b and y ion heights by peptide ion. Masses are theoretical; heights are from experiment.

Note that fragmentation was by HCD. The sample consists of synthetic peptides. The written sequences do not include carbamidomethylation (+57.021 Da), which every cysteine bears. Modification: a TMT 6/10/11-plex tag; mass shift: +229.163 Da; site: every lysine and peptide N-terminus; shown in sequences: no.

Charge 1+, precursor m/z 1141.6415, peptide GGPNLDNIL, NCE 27
287.192=0.05 <b1>
344.213=0.09 <b2>
441.266=0.01 <b3>
555.309=0.15 <b4>
668.393=0.26 <b5>
783.420=1.00 <b6>
798.436=0.05 <y7>
855.457=0.05 <y8>
897.463=0.44 <b7>
1010.547=0.69 <b8>

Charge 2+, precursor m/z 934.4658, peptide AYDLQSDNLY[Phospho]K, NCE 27
301.207=0.27 <b1>
376.276=0.31 <y1>
464.271=0.24 <b2>
579.298=1.00 <b3>
619.305=0.14 <y2>
692.382=0.21 <b4>
732.389=0.09 <y3>
820.440=0.27 <b5>
846.432=0.56 <y4>
907.472=0.09 <b6>
961.459=0.09 <y5>
1022.499=0.45 <b7>
1048.491=0.27 <y6>
1136.542=0.06 <b8>
1176.550=0.04 <y7>
1249.626=0.05 <b9>
1289.634=0.32 <y8>
1404.661=0.08 <y9>
1492.656=0.04 <b10>
1567.724=0.06 <y10>

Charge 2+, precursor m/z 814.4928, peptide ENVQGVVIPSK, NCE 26
359.213=0.11 <b1>
376.276=0.08 <y1>
463.308=0.02 <y2>
473.256=0.10 <b2>
560.361=1.00 <y3>
572.324=0.19 <b3>
673.445=0.22 <y4>
700.383=0.21 <b4>
757.404=0.09 <b5>
772.513=0.21 <y5>
856.473=0.25 <b6>
871.581=0.05 <y6>
928.603=0.17 <y7>
955.541=0.32 <b7>
1056.661=0.13 <y8>
1068.625=0.56 <b8>
1155.730=0.03 <y9>
1252.710=0.02 <b10>
1269.773=0.05 <y10>